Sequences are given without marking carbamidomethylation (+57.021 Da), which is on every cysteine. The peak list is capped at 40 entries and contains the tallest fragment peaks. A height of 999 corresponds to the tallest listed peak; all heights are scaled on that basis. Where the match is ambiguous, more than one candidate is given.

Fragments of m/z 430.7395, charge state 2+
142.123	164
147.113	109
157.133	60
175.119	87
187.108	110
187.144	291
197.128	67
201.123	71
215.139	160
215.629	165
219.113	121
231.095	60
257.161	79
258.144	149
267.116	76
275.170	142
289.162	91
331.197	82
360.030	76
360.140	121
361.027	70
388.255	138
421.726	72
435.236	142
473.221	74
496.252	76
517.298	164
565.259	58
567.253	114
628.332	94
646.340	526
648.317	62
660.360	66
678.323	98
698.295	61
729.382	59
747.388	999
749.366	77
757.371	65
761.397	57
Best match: ITEELQK
Chance of being right: 0.98
Monoisotopic mass: 859.4651 Da
Cleavages seen: 6 of 6
Order taken from the database: none
Peak annotations:
747.388  y6
646.340  y5
187.144  a2
517.298  y4
215.139  b2
258.144  y2-NH3
275.170  y2
388.255  y3
360.140  internal TEE
147.113  y1
628.332  y5-H2O
257.161  y2-H2O
473.221  b4
197.128  b2-H2O
231.095  internal TE
729.382  y6-H2O

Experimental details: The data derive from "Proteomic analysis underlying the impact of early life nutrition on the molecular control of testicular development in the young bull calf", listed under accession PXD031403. Biological source: Bos taurus. Recorded for this sample: material: testes parenchyma. Cleavage enzyme: trypsin. Fragment spectra were generated by HCD and measured on Q Exactive.